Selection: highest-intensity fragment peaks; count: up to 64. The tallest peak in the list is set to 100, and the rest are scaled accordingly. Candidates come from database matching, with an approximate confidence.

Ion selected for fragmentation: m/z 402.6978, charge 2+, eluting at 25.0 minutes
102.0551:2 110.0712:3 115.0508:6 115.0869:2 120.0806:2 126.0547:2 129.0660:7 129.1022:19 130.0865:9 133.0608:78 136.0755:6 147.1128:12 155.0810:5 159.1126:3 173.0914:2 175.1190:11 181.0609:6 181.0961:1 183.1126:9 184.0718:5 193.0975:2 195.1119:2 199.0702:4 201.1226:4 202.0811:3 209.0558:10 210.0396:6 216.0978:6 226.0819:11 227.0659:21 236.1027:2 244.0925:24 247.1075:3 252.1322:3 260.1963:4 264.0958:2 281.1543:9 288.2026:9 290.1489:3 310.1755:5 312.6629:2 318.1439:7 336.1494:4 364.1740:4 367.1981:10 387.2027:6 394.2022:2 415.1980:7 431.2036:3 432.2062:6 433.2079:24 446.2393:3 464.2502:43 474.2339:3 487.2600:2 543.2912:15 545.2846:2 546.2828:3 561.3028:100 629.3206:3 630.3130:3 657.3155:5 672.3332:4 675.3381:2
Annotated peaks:
mz,ion
147.1128,y1
310.1755,y2
367.1981,y3
464.2502,y4
561.3028,y5
281.1543,y5(2+)
244.0925,b2
129.1022,y1-18
130.0865,y1-17
446.2393,y4-18
672.3332,y6-17
226.0819,b2-18
227.0659,b2-17
216.0978,a2
155.0810,int(PG)
195.1119,int(PP)
252.1322,int(PPG)
318.1439,int(PGY)
415.1980,int(PPGY)
136.0755,imm. Y
Candidates:
- DQPPGYK, probability 98%
Formula: C36H53N9O12
Cleavages seen: 5 of 6
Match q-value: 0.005
Source protein: Sucrase-isomaltase, intestinal (Sis, F8VQM5)
Precursor neutral mass: 803.381 Da
Order not shown by the fragments: D1-Q2

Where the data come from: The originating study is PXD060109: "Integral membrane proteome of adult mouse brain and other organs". The specimen is from Mus musculus. The sample: genotype: wild type; material: intestine; extract: integral membrane fraction (carbonate-extracted); time: adult. The protease here was trypsin.